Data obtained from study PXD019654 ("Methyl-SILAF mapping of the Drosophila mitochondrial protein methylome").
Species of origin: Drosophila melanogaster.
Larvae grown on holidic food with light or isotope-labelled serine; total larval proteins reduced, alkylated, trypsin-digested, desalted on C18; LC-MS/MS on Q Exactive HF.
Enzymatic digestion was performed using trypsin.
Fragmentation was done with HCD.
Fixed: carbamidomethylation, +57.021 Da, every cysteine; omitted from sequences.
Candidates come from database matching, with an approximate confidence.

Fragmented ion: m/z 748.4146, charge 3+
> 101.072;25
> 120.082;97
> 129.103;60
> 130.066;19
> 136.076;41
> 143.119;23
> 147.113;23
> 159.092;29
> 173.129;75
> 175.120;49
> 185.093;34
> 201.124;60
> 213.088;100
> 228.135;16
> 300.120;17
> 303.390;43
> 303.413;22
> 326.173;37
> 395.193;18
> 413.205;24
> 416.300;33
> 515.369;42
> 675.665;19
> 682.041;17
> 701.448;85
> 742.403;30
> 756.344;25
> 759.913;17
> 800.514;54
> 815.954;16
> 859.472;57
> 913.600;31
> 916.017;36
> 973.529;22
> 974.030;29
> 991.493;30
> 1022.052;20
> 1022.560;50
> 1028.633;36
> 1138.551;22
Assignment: LSPDLSLDDMKDIVWVIKR
Confidence: confident, 99%
Alternatives: none close
Mods: none | Calculated monoisotopic mass: 2242.2031 Da | Explained intensity: 63% | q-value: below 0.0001 | From protein: Dihydroorotate dehydrogenase (quinone), mitochondrial (Dhod, P32748) | Position in protein: 259-277
Annotated peaks: y1 175.12 | y3 416.30 | y4 515.37 | y5 701.45 | y6 800.51 | y7 913.60 | y8 1028.63 | y13²⁺ 815.95 | y14²⁺ 859.47 | y15²⁺ 916.02 | y16²⁺ 973.53 | y17²⁺ 1022.05 | b2 201.12 | b4 413.21 | b4-H2O 395.19 | a2 173.13 | prec-H2O³⁺ 742.40 | int. SP 185.09 | int. PD 213.09 | int. SPD 300.12 | int. PDL 326.17 | Imm-W 159.09 | y16²⁺ iso1 974.03